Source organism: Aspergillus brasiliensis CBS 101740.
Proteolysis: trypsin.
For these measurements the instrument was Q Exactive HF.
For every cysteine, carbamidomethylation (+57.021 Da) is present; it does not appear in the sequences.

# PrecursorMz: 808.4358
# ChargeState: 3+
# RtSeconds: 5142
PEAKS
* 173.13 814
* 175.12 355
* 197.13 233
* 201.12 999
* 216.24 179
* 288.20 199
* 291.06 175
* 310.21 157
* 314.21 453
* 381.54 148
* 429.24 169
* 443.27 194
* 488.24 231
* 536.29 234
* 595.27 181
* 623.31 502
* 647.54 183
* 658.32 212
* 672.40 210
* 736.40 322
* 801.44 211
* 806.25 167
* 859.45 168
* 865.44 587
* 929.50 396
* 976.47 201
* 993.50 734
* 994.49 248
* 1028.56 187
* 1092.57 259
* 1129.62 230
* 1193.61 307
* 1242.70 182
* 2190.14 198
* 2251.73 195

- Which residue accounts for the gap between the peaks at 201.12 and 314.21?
  Observed difference: 113.09. Matching residue: leucine or isoleucine (L/I). Residue mass: 113.08.

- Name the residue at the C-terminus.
  It is arginine (R).

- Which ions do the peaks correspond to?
  y1 = 175.12, y2 = 288.20, y4 = 536.29, y5 = 623.31, y6 = 736.40, y7 = 865.44, y8 = 993.50, y9 = 1092.57, y10 = 1193.61, b2 = 201.12, b3 = 314.21, y6-CH4SO = 672.40, y8-CH4SO = 929.50, y8-NH3 = 976.47, y8-H2O(2+) = 488.24, y10-CH4SO = 1129.62, y11-CH4SO = 1242.70, b4-H2O = 443.27, a2 = 173.13

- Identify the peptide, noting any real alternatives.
  TVLFVGDGSLQLTVQELSTM[+15.9949]IR
Estimated probability: 0.99

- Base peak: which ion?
  The m/z 201.12 peak is b2, meaning the first 2 residues (TV), charge 1+.

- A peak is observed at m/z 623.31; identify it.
  m/z 623.31 is due to y5, that is, the last 5 residues (STMIR), charge 1+.

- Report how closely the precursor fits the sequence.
  Calculation gives m/z 808.4332, hence an error of +3.2 ppm.